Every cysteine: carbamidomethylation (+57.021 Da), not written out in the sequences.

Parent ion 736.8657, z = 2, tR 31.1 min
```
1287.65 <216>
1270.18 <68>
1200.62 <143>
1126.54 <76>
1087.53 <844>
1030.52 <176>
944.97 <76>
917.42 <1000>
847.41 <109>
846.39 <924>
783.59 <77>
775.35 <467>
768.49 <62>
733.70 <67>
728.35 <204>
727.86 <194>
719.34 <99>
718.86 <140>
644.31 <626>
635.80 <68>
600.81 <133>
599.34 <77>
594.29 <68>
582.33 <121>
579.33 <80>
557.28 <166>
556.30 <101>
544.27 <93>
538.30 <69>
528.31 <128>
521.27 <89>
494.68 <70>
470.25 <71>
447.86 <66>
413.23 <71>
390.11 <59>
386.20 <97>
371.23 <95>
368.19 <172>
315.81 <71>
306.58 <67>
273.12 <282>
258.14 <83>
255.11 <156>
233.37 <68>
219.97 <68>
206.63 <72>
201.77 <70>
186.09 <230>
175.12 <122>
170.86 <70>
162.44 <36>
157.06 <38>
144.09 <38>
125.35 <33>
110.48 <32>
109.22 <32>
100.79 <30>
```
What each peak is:
175.12	y1
186.09	b2
255.11	b3-H2O
258.14	SLG internal
273.12	b3
368.19	b4-H2O
371.23	SLGL internal
386.20	b4
413.23	y3
470.25	y4
528.31	a6
538.30	b6-H2O
544.27	y11 2+
556.30	b6
557.28	y5
600.81	y12 2+
644.31	y6
727.86	precursor-H2O 2+
728.35	precursor-NH3 2+
775.35	y7
846.39	y8
917.42	y9
1030.52	y10
1087.53	y11
1200.62	y12
1287.65	y13
Peptide call: GQSLGLAAMSSGTHR (confident, 99%)
Chemical formula: C59H101N21O21S
Theoretical neutral mass: 1471.7202 Da
Matched intensity: 76%
Bonds covered: 12 of 14
Observed mass: 1471.717 Da

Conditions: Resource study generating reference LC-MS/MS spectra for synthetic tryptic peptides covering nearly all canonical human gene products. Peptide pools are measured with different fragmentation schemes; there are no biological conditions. Fragmentation was carried out by HCD. Origin: chemical peptide synthesis.